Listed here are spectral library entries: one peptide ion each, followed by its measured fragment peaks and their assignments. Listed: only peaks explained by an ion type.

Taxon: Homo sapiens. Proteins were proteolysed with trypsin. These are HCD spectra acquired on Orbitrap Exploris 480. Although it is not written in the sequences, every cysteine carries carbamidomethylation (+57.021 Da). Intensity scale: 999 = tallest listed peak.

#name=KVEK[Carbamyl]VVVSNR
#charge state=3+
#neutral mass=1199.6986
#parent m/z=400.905
726.446	53 b6+
709.424	86 b6-NH3+
627.382	222 b5+
610.355	344 b5-NH3+
574.330	373 y5+
557.303	45 y5-NH3+
528.312	64 b4+
511.285	287 b4-NH3+
475.260	999 y4+
376.193	661 y3+
359.169	57 y3-NH3+
357.211	43 b3+
238.133	38 y4++
175.118	127 y1+
$$$$
Assignment confidence: probable

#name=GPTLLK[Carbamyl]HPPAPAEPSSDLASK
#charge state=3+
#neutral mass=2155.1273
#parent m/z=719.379
1366.680	280 y14+
1269.638	124 y13+
1101.533	358 y11+
1055.590	218 b10+
1004.482	140 y10+
1001.527	116 y19++
951.005	179 y18++
933.448	118 y9+
894.463	218 y17++
837.930	103 y16++
804.406	999 y8+
790.454	149 b7+
752.371	150 y15++
707.353	89 y7+
683.841	634 y14++
636.373	87 b6-NH3+
551.272	381 y11++
528.296	82 b10++
482.297	94 b5+
418.265	107 y4+
402.706	334 y8++
351.200	85 b4-H2O+
298.141	107 PAE internal
256.128	284 b3+
238.118	143 b3-H2O+
234.144	126 y2+
169.096	110 PA internal
155.081	161 b2+
129.102	90 y1-H2O+
127.086	301 a2+
$$$$
Assignment confidence: probable

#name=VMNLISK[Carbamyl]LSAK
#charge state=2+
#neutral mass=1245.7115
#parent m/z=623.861
1016.606	764 y9+
999.583	213 y9-NH3+
902.562	282 y8+
789.479	999 y7+
772.457	128 y7-NH3+
676.396	984 y6+
659.369	162 y6-NH3+
589.363	113 y5+
458.241	254 b4+
430.248	181 a4+
418.265	127 y4+
359.174	129 MNL internal
345.157	746 b3+
305.181	149 y3+
231.115	388 b2+
203.120	900 a2+
200.139	233 y2-H2O+
$$$$
Assignment confidence: probable